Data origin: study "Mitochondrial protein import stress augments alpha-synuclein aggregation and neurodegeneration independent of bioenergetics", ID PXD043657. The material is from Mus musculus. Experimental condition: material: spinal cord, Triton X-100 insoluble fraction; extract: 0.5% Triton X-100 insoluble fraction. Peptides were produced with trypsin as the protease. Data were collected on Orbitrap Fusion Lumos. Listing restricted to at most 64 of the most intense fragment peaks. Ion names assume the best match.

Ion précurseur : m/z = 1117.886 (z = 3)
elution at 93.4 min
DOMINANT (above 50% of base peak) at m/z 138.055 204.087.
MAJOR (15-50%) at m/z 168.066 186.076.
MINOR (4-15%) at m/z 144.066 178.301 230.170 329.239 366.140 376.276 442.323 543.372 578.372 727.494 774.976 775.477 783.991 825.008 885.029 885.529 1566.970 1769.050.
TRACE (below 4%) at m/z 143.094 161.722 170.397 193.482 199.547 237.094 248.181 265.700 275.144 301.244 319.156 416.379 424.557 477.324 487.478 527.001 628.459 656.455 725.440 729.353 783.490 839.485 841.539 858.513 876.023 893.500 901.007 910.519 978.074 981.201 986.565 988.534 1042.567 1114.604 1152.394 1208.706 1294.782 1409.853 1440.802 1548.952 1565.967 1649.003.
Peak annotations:
y(1) +K[TMT6plex]	376.28
y(2) +T	477.32
y(3) +T	578.37
y(4) +F	725.44
y(5) +N	839.49
y(6) +A	910.52
b(1) +[TMT6plex]-V	329.24
b(2) +L	442.32
b(3) +T	543.37
b(4) +L	656.46
b(5) +A	727.49
b(6) +N	841.54
y(6)-NH3	893.50
a(1)	301.24
a(4)	628.46
HexNAc fragment oxonium	138.06
HexNAc fragment oxonium	144.07
HexNAc-2H2O oxonium	168.07
HexNAc-H2O oxonium	186.08
HexNAc oxonium	204.09
HexHexNAc oxonium	366.14
Y0²⁺	783.49
Y1²⁺	885.03
Y2²⁺	986.57
Y0	1565.97
Y1	1769.05
tag ion	230.17
Y0²⁺ iso1	783.99
Y1²⁺ iso1	885.53
Y0 iso1	1566.97
Likeliest peptide: [TMT6plex]-VLTLANFTTK[TMT6plex] plus an N-glycan near 1785 Da; its composition is open, taking the precursor as the M+1 isotope peak
Estimated probability: 90%
Observed mass: 3350.636 Da